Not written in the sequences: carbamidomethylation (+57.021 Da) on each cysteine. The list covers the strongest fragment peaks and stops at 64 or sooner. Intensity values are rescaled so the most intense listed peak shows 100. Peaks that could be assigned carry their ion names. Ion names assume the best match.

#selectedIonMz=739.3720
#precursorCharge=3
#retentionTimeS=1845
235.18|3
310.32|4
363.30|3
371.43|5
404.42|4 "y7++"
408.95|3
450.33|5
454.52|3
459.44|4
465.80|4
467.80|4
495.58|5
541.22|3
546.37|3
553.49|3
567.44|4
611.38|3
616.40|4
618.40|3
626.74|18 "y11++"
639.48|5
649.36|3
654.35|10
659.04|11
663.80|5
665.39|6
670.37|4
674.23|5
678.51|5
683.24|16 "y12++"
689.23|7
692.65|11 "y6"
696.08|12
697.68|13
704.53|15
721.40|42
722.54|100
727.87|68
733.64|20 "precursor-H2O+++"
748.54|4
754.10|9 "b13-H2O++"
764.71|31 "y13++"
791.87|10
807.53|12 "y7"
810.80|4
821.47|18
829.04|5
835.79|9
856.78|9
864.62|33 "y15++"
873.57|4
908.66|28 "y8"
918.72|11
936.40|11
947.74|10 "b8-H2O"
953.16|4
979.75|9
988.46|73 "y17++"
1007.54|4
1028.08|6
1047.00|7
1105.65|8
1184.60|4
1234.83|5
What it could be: {"QISCSLYLTNKTDNNVAFK": 0.90}
Matched intensity: 34%
Backbone bonds with an ion: 8 of 18
Neutral mass: 2215.094 Da
Residues the ladder does not order: Q1-I2, S3-C4, S5-L6, T9-K11, N14-K19

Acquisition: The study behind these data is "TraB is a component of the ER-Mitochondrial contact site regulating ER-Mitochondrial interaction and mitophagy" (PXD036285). Origin (species): Arabidopsis thaliana. Conditions of this sample: material: cell suspension culture; strain: PSB-D. The sample was digested using trypsin. Instrument of acquisition: LTQ Orbitrap Velos. MS2 resolution: low (0.5 m/z tolerance).